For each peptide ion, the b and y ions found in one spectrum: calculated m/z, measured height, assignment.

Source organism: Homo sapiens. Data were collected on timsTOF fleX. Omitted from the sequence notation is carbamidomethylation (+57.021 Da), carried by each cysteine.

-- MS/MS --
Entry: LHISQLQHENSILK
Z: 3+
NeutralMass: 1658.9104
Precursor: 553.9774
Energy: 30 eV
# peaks
- (705.391 20) "y12++"
- (820.468 78) "b7+"
- (840.457 42) "y7+"
- (968.516 58) "y8+"
- (1081.600 100) "y9+"

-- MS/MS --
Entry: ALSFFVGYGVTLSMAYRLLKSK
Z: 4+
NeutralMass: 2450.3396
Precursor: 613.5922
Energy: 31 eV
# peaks
- (865.487 100) "y15++"
- (893.998 76) "y16++"
- (942.472 45) "b9+"
- (943.532 55) "y17++"

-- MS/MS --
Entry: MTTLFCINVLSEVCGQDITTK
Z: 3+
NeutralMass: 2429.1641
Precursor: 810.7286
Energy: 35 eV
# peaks
- (922.430 46) "y8+"
- (981.453 100) "b8+"
- (1021.498 100) "y9+"
- (1049.021 42) "y18++"

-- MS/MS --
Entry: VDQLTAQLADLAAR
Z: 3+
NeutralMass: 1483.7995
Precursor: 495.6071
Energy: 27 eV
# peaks
- (616.341 47) "y6+"
- (756.389 82) "b7+"
- (857.484 58) "y8+"
- (869.473 42) "b8+"
- (928.521 100) "y9+"
- (940.510 20) "b9+"
- (1029.569 58) "y10+"
- (1055.537 51) "b10+"

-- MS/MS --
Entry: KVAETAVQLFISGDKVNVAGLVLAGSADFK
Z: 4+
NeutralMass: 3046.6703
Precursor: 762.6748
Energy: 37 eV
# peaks
- (730.393 26) "b14++"
- (808.420 9) "y8+"
- (827.462 28) "b8+"
- (880.981 19) "y18++"
- (900.996 45) "b17++"
- (907.488 45) "y9+"
- (924.497 57) "y19++"
- (940.546 17) "b9+"
- (950.531 29) "b18++"
- (981.039 55) "y20++"
- (986.049 33) "b19++"
- (1014.560 100) "b20++"
- (1054.573 34) "y21++"
- (1071.102 27) "b21++"
- (1077.594 61) "y11+"
- (1087.615 48) "b10+"
- (1111.115 35) "y22++"
- (1120.636 40) "b22++"
- (1200.699 36) "b11+"
- (1212.697 27) "b24++"

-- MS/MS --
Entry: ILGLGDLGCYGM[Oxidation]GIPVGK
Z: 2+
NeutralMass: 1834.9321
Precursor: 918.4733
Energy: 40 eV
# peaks
- (899.466 100) "b9+"
- (937.481 24) "y9+"
- (1062.529 50) "b10+"
- (1097.512 71) "y10+"
- (1154.533 24) "y11+"

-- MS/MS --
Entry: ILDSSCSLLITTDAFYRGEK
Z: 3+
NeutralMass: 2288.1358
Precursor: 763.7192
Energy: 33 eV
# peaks
- (763.329 34) "b7+"
- (870.447 6) "y7+"
- (887.446 29) "y15++"
- (930.962 27) "y16++"
- (974.478 37) "y17++"
- (985.474 23) "y8+"
- (989.497 37) "b9+"
- (1031.991 80) "y18++"
- (1072.022 20) "b19++"
- (1086.521 25) "y9+"
- (1088.533 100) "y19++"
- (1187.569 17) "y10+"

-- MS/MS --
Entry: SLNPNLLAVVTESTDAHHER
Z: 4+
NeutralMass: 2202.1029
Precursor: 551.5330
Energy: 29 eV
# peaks
- (865.391 100) "y7+"
- (922.536 56) "b9+"
- (952.423 52) "y8+"
- (1021.604 31) "b10+"
- (1081.466 22) "y9+"
- (1182.513 86) "y10+"

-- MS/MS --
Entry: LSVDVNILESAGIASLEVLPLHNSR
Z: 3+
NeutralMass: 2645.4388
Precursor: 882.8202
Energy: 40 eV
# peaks
- (836.474 32) "y7+"
- (896.981 46) "y17++"
- (935.542 43) "y8+"
- (953.523 100) "y18++"
- (983.541 52) "b9+"
- (1010.065 88) "y19++"
- (1064.585 31) "y9+"
- (1067.087 24) "y20++"
- (1070.573 35) "b10+"
- (1116.621 44) "y21++"
- (1174.134 11) "y22++"
- (1177.669 40) "y10+"

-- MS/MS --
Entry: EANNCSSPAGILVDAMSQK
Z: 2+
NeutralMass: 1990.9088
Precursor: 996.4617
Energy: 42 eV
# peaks
- (891.460 56) "y8+"
- (931.357 98) "b9+"
- (1004.544 83) "y9+"
- (1061.566 44) "y10+"
- (1101.463 100) "b11+"
- (1132.603 93) "y11+"
- (1214.547 70) "b12+"

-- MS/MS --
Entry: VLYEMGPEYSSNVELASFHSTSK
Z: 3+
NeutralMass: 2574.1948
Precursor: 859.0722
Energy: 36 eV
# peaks
- (864.421 12) "y8+"
- (919.423 36) "b8+"
- (941.945 57) "y17++"
- (970.455 100) "y18++"
- (977.505 10) "y9+"
- (1035.975 81) "y19++"
- (1077.496 44) "b19++"
- (1082.486 22) "b9+"
- (1100.497 39) "y20++"
- (1106.548 23) "y10+"
- (1182.028 74) "y21++"

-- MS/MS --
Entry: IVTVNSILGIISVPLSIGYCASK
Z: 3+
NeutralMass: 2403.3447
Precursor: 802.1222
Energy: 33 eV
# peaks
- (597.813 100) "y11++"
- (885.413 38) "y8+"
- (897.540 67) "b9+"
- (998.498 12) "y9+"
- (1010.624 52) "b10+"
- (1095.550 13) "y10+"
- (1096.603 95) "y21++"

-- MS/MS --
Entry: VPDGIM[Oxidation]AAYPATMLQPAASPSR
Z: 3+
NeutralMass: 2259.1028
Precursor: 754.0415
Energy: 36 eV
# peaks
- (629.296 91) "b6+"
- (745.377 46) "y14++"
- (771.371 39) "b8+"
- (813.421 19) "y8+"
- (816.414 19) "y16++"
- (926.505 88) "y9+"
- (934.434 77) "b9+"
- (1032.498 51) "y20++"
- (1057.546 100) "y10+"
- (1102.524 23) "b11+"
- (1203.571 77) "b12+"

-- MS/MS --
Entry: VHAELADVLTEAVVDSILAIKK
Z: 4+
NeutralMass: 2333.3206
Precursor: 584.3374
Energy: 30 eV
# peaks
- (625.325 33) "b12++"
- (835.431 37) "b8+"
- (887.556 24) "y8+"
- (948.515 9) "b9+"
- (949.564 9) "y18++"
- (986.624 100) "y9+"
- (1085.693 22) "y10+"